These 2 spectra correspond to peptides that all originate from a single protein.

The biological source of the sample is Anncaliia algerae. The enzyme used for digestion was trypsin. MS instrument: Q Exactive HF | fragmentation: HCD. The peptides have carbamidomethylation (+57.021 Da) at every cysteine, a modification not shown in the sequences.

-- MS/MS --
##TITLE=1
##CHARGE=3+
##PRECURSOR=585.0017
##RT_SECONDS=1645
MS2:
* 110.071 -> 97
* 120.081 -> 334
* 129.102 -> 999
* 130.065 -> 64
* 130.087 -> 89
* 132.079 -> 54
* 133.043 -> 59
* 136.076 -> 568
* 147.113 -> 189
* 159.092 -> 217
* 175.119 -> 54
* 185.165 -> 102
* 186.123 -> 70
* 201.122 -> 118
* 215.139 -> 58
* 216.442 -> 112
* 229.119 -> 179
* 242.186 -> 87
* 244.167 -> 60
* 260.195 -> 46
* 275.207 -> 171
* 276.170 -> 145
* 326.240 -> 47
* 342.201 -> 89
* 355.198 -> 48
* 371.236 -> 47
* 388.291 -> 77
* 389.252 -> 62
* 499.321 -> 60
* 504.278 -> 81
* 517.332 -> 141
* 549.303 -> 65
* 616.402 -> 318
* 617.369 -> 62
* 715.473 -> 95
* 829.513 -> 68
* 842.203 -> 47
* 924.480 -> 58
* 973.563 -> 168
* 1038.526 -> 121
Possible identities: {"FKIDLYGSNVVEIKK": "secure, 99%"}
Peak identities: y1-H2O (129.102), immonium Y (136.076), immonium F (120.081), y5 (616.402), y1 (147.113), int. ID (229.119), y2 (275.207), y9 (973.563), b2 (276.170), y4 (517.332), b9 (1038.526), int. ID-CO (201.122), y6 (715.473), int. IDL (342.201), y1-NH3 (130.087), int. KI (242.186), b4 (504.278), y3 (388.291), b3-H2O++ (186.123), y7 (829.513), b3 (389.252), b5 (617.369), y4-H2O (499.321), b8 (924.480)

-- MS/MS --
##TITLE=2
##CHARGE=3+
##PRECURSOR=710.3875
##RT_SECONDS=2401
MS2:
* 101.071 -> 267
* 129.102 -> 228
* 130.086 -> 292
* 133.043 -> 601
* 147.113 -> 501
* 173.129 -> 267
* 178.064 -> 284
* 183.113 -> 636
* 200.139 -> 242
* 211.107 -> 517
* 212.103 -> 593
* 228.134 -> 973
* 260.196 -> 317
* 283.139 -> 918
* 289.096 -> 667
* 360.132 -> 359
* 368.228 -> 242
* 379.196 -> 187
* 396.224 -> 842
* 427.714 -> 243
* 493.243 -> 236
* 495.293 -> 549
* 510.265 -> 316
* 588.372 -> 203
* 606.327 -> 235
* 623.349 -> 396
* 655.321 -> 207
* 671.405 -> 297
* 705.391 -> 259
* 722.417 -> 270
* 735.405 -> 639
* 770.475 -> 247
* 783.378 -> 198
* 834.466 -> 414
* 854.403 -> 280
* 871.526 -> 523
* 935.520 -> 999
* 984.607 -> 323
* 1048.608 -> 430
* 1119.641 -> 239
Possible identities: {"LNPNALVCQALTVM(+15.99)NTIIK": "secure, 99%"}
Peak identities: y8 (935.520), b2 (228.134), int. PNA (283.139), int. PNAL (396.224), int. CQ (289.096), y6 (735.405), immonium C(cam) (133.043), int. NP (212.103), int. PNALV (495.293), y8-CH4SO (871.526), b2-NH3 (211.107), y1 (147.113), y9 (1048.608), y7 (834.466), b6 (623.349), int. CQA (360.132), y9-CH4SO (984.607), y2 (260.196), b5 (510.265), y6-CH4SO (671.405), y1-NH3 (130.086), b7 (722.417), immonium Q (101.071), b7-NH3 (705.391), y7-CH4SO (770.475), a2 (200.139), y10 (1119.641), b5-NH3 (493.243), b6-NH3 (606.327), y1-H2O (129.102), int. PNALVC (655.321), y5 (588.372)

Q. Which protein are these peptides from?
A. Polar tube protein 2 (H312_03393, A0A059EWU7).

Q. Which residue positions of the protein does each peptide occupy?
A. LNPNALVCQALTVMNTIIK (151-169), FKIDLYGSNVVEIKK (173-187).

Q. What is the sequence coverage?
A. 34 of 308 residues, which is 11%.